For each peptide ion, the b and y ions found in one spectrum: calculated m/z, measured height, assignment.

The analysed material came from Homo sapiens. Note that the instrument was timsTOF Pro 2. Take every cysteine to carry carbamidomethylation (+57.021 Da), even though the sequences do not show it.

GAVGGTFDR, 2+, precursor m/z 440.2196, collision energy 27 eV
{228.134, 6%} (b3+)
{290.146, 6%} (y2+)
{437.214, 21%} (y3+)
{538.262, 14%} (y4+)
{595.283, 15%} (y5+)
{652.305, 100%} (y6+)
{751.373, 28%} (y7+)

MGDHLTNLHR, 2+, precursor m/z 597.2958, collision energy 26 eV
{304.096, 100%} (b3+)
{312.178, 68%} (y2+)
{539.305, 56%} (y4+)
{554.239, 64%} (b5+)
{640.353, 82%} (y5+)
{753.437, 49%} (y6+)
{882.414, 38%} (b8+)
{890.495, 31%} (y7+)

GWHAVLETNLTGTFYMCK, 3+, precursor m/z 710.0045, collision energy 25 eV
{504.220, 86%} (y8++)
{561.291, 44%} (b10++)
{601.247, 29%} (y4+)
{611.814, 55%} (b11++)
{617.783, 51%} (y10++)
{640.325, 58%} (b12++)
{668.307, 58%} (y11++)
{748.316, 45%} (y5+)
{764.383, 65%} (b14++)
{793.399, 39%} (b7+)
{849.363, 32%} (y6+)
{894.447, 28%} (b8+)
{906.385, 100%} (y7+)
{942.953, 36%} (y16++)
{991.450, 49%} (b17++)
{1007.432, 60%} (y8+)
{1008.490, 17%} (b9+)
{1121.574, 24%} (b10+)

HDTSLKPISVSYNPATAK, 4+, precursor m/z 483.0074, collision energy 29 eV
{218.150, 78%} (y2+)
{253.093, 61%} (b2+)
{319.198, 59%} (y3+)
{354.141, 35%} (b3+)
{390.235, 42%} (y4+)
{441.173, 38%} (b4+)
{446.748, 100%} (b8++)
{487.287, 60%} (y5+)
{490.264, 50%} (b9++)
{554.257, 43%} (b5+)
{583.314, 55%} (b11++)
{601.330, 47%} (y6+)
{682.352, 47%} (b6+)
{721.867, 68%} (b13++)
{1037.526, 61%} (y10+)
{1165.621, 27%} (b11+)

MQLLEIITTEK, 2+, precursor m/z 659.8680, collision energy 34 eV
{260.106, 85%} (b2+)
{373.190, 49%} (b3+)
{377.203, 57%} (y3+)
{478.251, 67%} (y4+)
{486.274, 46%} (b4+)
{591.335, 95%} (y5+)
{615.317, 100%} (b5+)
{704.419, 71%} (y6+)
{728.401, 42%} (b6+)
{833.461, 54%} (y7+)
{946.546, 62%} (y8+)
{1059.630, 56%} (y9+)
{1187.688, 36%} (y10+)

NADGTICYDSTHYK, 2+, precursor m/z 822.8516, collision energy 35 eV
{459.183, 95%} (b5+)
{548.283, 71%} (y4+)
{572.267, 64%} (b6+)
{635.315, 100%} (y5+)
{732.298, 84%} (b7+)
{750.342, 40%} (y6+)
{895.361, 74%} (b8+)
{1073.436, 13%} (y8+)
{1186.520, 57%} (y9+)
{1198.468, 40%} (b11+)
{1335.527, 31%} (b12+)
{1344.589, 34%} (y11+)
{1459.616, 37%} (y12+)

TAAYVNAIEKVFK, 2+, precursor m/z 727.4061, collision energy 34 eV
{244.129, 88%} (b3+)
{294.181, 54%} (y2+)
{393.250, 100%} (y3+)
{407.193, 92%} (b4+)
{506.261, 45%} (b5+)
{521.345, 49%} (y4+)
{620.304, 50%} (b6+)
{650.387, 48%} (y5+)
{691.341, 46%} (b7+)
{763.471, 45%} (y6+)
{804.425, 71%} (b8+)
{834.508, 61%} (y7+)
{933.468, 27%} (b9+)
{948.551, 79%} (y8+)
{1047.620, 75%} (y9+)
{1160.631, 53%} (b11+)
{1210.683, 65%} (y10+)
{1281.720, 58%} (y11+)
{1307.699, 34%} (b12+)

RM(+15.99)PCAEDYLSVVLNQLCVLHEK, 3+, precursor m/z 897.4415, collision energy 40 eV
{393.202, 68%} (y6++)
{413.214, 36%} (y3+)
{520.202, 76%} (b8++)
{526.298, 41%} (y4+)
{570.795, 55%} (y9++)
{576.744, 51%} (b9++)
{620.260, 87%} (b10++)
{625.367, 23%} (y5+)
{627.337, 55%} (y10++)
{669.794, 64%} (b11++)
{676.871, 51%} (y11++)
{719.329, 39%} (b12++)
{726.406, 100%} (y12++)
{769.922, 82%} (y13++)
{775.871, 68%} (b13++)
{785.397, 40%} (y6+)
{826.464, 45%} (y14++)
{876.334, 31%} (b7+)
{896.921, 29%} (b15++)
{898.482, 69%} (y7+)
{907.995, 47%} (y15++)
{953.464, 43%} (b16++)
{1026.540, 28%} (y8+)
{1039.397, 30%} (b8+)
{1083.013, 55%} (b18++)
{1139.555, 60%} (b19++)
{1140.583, 32%} (y9+)
{1152.481, 5%} (b9+)
{1208.084, 13%} (b20++)
{1253.667, 24%} (y10+)
{1272.606, 71%} (b21++)
{1437.650, 18%} (b12+)
{1538.836, 34%} (y13+)

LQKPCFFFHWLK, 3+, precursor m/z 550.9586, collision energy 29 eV
{242.150, 59%} (b2+)
{446.276, 86%} (y3+)
{583.335, 100%} (y4+)
{592.789, 64%} (y8++)
{603.300, 52%} (b9++)
{641.315, 61%} (y9++)
{696.340, 84%} (b10++)
{705.363, 81%} (y10++)
{730.404, 28%} (y5+)
{769.392, 68%} (y11++)
{774.397, 71%} (b6+)
{877.472, 27%} (y6+)
{1024.540, 32%} (y7+)
{1068.534, 34%} (b8+)
{1184.571, 28%} (y8+)
{1281.624, 6%} (y9+)

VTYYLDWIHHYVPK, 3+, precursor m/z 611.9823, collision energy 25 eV
{506.297, 25%} (y4+)
{597.806, 4%} (y9++)
{643.356, 45%} (y5+)
{654.348, 41%} (y10++)
{735.880, 72%} (y11++)
{746.356, 34%} (b11++)
{780.415, 70%} (y6+)
{795.891, 33%} (b12++)
{817.412, 100%} (y12++)
{867.936, 63%} (y13++)
{1079.578, 21%} (y8+)
{1194.605, 20%} (y9+)
{1491.706, 34%} (b11+)